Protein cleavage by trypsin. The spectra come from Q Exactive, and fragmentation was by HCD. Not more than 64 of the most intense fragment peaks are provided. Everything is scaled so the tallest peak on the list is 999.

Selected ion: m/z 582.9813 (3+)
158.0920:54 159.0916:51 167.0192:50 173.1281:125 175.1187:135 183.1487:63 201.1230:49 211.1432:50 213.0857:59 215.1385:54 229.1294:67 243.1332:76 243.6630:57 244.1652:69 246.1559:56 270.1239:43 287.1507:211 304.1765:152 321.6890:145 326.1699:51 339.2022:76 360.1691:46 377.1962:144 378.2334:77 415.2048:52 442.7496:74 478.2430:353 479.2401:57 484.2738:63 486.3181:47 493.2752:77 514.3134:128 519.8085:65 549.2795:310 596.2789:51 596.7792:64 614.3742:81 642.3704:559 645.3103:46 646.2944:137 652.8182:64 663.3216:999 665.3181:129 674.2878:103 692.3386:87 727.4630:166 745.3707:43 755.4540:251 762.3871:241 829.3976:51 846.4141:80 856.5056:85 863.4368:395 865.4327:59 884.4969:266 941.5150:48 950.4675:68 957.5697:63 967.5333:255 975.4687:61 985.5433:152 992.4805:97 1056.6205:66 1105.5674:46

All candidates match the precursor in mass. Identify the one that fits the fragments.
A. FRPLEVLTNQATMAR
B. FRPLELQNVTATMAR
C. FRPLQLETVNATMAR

C, peptide FRPLQLETVNATMAR. Looking at matched b and y ions, we get 7 for A, 10 for B and 20 for C.

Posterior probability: 99%
Peak labels: 175.1187 [y1] | 246.1559 [y2] | 377.1962 [y3] | 478.2430 [y4] | 549.2795 [y5] | 663.3216 [y6] | 762.3871 [y7] | 863.4368 [y8] | 992.4805 [y9] | 1105.5674 [y10] | 304.1765 [b2] | 514.3134 [b4] | 642.3704 [b5] | 321.6890 [b5++] | 755.4540 [b6] | 378.2334 [b6++] | 884.4969 [b7] | 442.7496 [b7++] | 985.5433 [b8] | 493.2752 [b8++] | 158.0920 [y1-NH3] | 229.1294 [y2-NH3] | 360.1691 [y3-NH3] | 645.3103 [y6-H2O] | 646.2944 [y6-NH3] | 745.3707 [y7-NH3] | 846.4141 [y8-NH3] | 287.1507 [b2-NH3] | 967.5333 [b8-H2O] | 484.2738 [b8-H2O++] | 486.3181 [a4] | 614.3742 [a5] | 727.4630 [a6] | 856.5056 [a7] | 173.1281 [int(TV-CO)] | 183.1487 [int(PL-CO)] | 201.1230 [int(TV)] | 211.1432 [int(PL)] | 215.1385 [int(LE-CO)] | 243.1332 [int(LE)] | 339.2022 [int(PLQ)]